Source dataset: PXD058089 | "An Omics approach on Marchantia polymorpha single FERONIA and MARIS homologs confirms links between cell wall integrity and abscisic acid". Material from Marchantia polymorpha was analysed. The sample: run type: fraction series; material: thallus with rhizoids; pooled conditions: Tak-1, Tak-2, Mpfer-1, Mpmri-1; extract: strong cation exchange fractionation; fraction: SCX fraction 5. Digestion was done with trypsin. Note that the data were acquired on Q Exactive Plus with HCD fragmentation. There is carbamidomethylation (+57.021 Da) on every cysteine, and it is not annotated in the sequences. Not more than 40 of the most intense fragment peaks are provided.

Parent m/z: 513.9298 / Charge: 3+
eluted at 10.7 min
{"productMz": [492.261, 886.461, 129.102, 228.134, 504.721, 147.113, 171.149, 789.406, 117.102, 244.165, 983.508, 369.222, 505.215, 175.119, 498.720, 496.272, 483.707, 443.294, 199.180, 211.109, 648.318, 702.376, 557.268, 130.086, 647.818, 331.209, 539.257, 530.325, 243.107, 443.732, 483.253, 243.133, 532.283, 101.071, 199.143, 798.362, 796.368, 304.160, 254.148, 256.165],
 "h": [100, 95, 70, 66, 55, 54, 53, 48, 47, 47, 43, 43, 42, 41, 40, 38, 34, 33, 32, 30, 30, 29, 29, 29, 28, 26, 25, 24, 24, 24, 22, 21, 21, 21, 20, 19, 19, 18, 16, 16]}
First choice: VQQNSPPSGDSPAKK
Chance of being right: 99%
Chemical formula: C64H106N20O24; Neutral mass: 1538.768 Da; Residues whose order the peaks leave open: V1-Q2, Q3-S5, G9-D10, P12-K14
Peak annotations: 101.071 Imm-Q, 129.102 y1-H2O+, 130.086 y1-NH3+, 147.113 y1+, 211.109 b2-NH3+, 228.134 b2+, 243.107 int(QN), 443.294 y4+, 443.732 y9++, 483.253 y10-H2O++, 492.261 y10++, 530.325 y5+, 539.257 b5-H2O+, 557.268 b5+, 647.818 y13-H2O++, 648.318 y13-NH3++, 702.376 y7+, 789.406 y8+, 886.461 y9+, 983.508 y10+